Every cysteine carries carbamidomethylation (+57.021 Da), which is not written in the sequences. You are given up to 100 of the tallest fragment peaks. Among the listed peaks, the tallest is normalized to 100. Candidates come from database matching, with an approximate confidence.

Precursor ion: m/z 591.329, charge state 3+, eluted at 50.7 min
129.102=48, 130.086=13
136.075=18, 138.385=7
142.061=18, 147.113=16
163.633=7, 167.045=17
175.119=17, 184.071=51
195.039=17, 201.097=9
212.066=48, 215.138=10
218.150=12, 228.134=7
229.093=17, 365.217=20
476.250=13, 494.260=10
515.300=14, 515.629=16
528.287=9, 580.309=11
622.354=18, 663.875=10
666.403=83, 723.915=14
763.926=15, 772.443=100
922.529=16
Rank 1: NNPDLRVELVKEFAK, 99%
Modified residues: none | Molecular formula: C79H130N22O24 | Calculated mass: 1770.9628 Da | Intensity explained: 69% | Bonds covered: 8 of 14 | Species: Aspergillus brasiliensis | Residues the ladder does not order: L5-V10
Matched peaks: 772.443 (y13++), 666.403 (y11++), 212.066 (b2-NH3), 129.102 (y1-H2O), 365.217 (y3), 622.354 (y5), 229.093 (b2), 147.113 (y1), 515.629 (y13+++ isotope), 763.926 (y13-NH3++), 723.915 (y12++), 515.300 (y13+++), 476.250 (y4-H2O), 130.086 (y1-NH3), 218.150 (y2), 494.260 (y4), 201.097 (a2)

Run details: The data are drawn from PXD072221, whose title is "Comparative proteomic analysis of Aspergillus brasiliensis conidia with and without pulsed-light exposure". Species: Aspergillus brasiliensis CBS 101740. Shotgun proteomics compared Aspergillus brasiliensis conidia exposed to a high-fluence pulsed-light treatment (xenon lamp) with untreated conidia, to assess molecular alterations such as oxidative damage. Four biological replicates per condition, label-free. Experimental condition: strain: CBS 101740; material: conidia; treatment: pulsed light; dose: 1.24 J/cm2. The digesting enzyme was trypsin. Source instrument: Q Exactive HF.